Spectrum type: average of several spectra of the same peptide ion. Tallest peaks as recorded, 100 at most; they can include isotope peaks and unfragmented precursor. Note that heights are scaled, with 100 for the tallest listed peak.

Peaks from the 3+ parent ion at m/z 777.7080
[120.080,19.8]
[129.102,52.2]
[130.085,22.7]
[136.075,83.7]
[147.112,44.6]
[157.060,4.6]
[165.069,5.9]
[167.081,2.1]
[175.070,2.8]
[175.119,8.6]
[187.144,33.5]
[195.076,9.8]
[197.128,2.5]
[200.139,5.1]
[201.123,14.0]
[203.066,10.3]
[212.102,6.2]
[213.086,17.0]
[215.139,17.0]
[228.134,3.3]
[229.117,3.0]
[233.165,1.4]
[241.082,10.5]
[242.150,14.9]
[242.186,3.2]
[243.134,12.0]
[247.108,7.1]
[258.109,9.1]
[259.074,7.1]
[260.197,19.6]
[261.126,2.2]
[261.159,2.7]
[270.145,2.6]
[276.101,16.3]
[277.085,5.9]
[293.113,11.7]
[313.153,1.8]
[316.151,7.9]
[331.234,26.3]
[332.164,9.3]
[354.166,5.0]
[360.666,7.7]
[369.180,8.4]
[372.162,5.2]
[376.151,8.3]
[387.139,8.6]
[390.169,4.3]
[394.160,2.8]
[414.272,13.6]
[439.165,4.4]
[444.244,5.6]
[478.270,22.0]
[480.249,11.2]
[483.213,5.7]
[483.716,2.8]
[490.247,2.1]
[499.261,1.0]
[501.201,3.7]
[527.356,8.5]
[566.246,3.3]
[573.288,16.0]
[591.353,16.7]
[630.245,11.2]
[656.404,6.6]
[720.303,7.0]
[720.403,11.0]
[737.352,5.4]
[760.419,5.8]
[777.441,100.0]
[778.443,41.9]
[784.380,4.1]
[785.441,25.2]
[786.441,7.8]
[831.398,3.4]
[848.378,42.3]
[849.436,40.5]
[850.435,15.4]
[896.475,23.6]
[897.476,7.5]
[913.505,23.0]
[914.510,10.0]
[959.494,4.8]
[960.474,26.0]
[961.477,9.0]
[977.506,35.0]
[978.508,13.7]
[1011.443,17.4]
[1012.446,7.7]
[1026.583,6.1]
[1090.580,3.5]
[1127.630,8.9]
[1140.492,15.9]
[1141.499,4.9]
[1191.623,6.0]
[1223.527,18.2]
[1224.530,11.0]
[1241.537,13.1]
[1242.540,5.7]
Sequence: KSDLEM(+15.99)QYETLQEELM(+15.99)ALK
Confidence: 0.99
Molecular formula: C99H163N23O37S2
Monoisotopic mass: 2330.1022 Da
Share of listed intensity explained: 73%
From protein: Keratin, type I cytoskeletal 9 (KRT9, P35527)
Residues: 271-289
Peaks accounted for:
- y1+, 147.112
- y2+, 260.197
- y3+, 331.234
- y4+, 478.270
- y5+, 591.353
- y6+, 720.403
- y7+, 849.436
- y8+, 977.506
- y9+, 1090.580
- y10+, 1191.623
- b4+, 444.244
- b5+, 573.288
- b6++, 360.666
- b7+, 848.378
- b8+, 1011.443
- b9+, 1140.492
- b10+, 1241.537
- y1-H2O+, 129.102
- y1-NH3+, 130.085
- y2-H2O+, 242.186
- y4-CH4SO+, 414.272
- y5-CH4SO+, 527.356
- y6-CH4SO+, 656.404
- y7-CH4SO+, 785.441
- y8-CH4SO+, 913.505
- y8-H2O+, 959.494
- y8-NH3+, 960.474
- y8-H2O++, 480.249
- y9-CH4SO+, 1026.583
- y10-CH4SO+, 1127.630
- b3-H2O+, 313.153
- b7-CH4SO+, 784.380
- b10-H2O+, 1223.527
- int SD-CO, 175.070
- int TL-CO, 187.144
- int TL-H2O, 197.128
- int DL-CO, 201.123
- int SD, 203.066
- int TL, 215.139
- int DL, 229.117
- int LQ, 242.150
- int LE, 243.134
- int QE, 258.109
- int EM(+15.99)-H2O, 259.074
- int LM(+15.99), 261.126
- int M(+15.99)Q, 276.101
- int EM(+15.99), 277.085
- int YE, 293.113
- int SDL, 316.151
- int LM(+15.99)A, 332.164
- int LEM(+15.99)-H2O, 372.162
- int YET-H2O, 376.151
- int LEM(+15.99), 390.169
- int YET, 394.160
- int M(+15.99)QY, 439.165
- immonium Y, 136.075
- y7-CH4SO+ M+1, 786.441
- y7+ M+1, 850.435
- y8-CH4SO+ M+1, 914.510
- y8-NH3+ M+1, 961.477
- y8+ M+1, 978.508
- b8+ M+1, 1012.446
- b9+ M+1, 1141.499
- b10-H2O+ M+1, 1224.530
- b10+ M+1, 1242.540

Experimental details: Sample species: Homo sapiens. Method used for fragmentation: HCD.